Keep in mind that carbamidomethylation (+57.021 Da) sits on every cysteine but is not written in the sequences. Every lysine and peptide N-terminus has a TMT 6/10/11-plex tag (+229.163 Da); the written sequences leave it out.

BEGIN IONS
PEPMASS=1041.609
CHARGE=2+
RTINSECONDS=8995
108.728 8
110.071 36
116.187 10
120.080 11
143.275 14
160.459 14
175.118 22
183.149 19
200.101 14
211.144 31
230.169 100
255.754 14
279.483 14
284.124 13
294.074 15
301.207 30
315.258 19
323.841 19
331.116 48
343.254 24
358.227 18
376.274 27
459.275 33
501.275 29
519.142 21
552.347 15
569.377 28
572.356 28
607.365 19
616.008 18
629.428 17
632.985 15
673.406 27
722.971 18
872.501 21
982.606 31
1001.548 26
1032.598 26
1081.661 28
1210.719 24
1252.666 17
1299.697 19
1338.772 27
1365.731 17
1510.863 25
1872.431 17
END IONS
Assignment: AGTLTAQEVGAALTPLLAR (0.99)
PTMs: only the fixed ones | Chemical formula: C89[13C]4H161N24[15N]O28 | Intensity explained: 56% | Source protein: Epiplakin 1 (EPPK1, A0ABI7VST6) | Organism: Felis catus | Neutral mass: 2081.203 Da | Order not fixed by the main ion series: G10-A12, L13-T14, P15-A18
Assigned peaks:
  175.12 y1
  183.15 internal PL-28
  200.10 internal AQ
  211.14 internal PL
  230.17 tag ion
  301.21 b1
  358.23 b2
  459.28 b3
  552.35 y5-17
  569.38 y5
  572.36 b4
  673.41 b5
  872.50 b7
  982.61 y10
  1001.55 b8
  1032.60 p-18^2+
  1081.66 y11
  1210.72 y12
  1299.70 b12
  1338.77 y13
  1510.86 y15

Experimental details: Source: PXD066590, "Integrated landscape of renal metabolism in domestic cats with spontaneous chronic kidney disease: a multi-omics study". The sample comes from Felis catus. The sample: material: kidney cortex. Proteolysis: trypsin. The measurements were made on Orbitrap Fusion Lumos.